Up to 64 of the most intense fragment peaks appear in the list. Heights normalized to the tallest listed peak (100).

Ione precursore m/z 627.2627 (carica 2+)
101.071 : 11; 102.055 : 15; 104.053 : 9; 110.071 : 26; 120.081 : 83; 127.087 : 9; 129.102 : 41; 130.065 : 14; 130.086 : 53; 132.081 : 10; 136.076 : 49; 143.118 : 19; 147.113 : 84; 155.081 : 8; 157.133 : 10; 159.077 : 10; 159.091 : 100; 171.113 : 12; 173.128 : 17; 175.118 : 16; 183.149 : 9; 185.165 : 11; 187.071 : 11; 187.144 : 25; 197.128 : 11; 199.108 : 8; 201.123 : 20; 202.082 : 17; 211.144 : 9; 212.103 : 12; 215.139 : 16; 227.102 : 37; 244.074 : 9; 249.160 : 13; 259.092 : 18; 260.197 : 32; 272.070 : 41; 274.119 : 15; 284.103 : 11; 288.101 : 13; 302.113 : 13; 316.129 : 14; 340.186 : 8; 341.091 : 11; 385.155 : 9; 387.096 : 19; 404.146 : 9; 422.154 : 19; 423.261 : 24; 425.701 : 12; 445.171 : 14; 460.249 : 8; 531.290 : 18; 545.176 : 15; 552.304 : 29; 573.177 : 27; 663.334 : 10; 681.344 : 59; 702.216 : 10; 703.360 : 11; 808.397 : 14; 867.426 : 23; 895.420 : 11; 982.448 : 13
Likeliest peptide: C(pyrocam)GADWEEYIK (leaning, 70%)
Precursor neutral mass: 1252.511 Da
Peak labels: 159.091: immonium W, 147.113: y1, 681.344: y5, 130.086: y1-NH3, 136.076: immonium Y, 129.102: y1-H2O, 272.070: b3, 260.197: y2, 552.304: y4, 573.177: b5, 423.261: y3, 867.426: y6, 422.154: EEY internal, 387.096: b4, 259.092: EE internal, 274.119: DW-CO internal, 102.055: immonium E, 445.171: WEE internal, 316.129: WE internal, 982.448: y7, 302.113: DW internal, 425.701: y6-NH3^2, 187.071: AD internal, 702.216: b6, 159.077: AD-CO internal, 663.334: y5-H2O, 244.074: a3, 404.146: EEY-H2O internal

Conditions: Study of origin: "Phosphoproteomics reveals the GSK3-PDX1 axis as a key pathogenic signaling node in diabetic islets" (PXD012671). Species in the dataset: Homo sapiens and Mus musculus. The sample: material: pancreatic islets. Digestion was done with trypsin. Note that the data were acquired on Q Exactive with HCD fragmentation.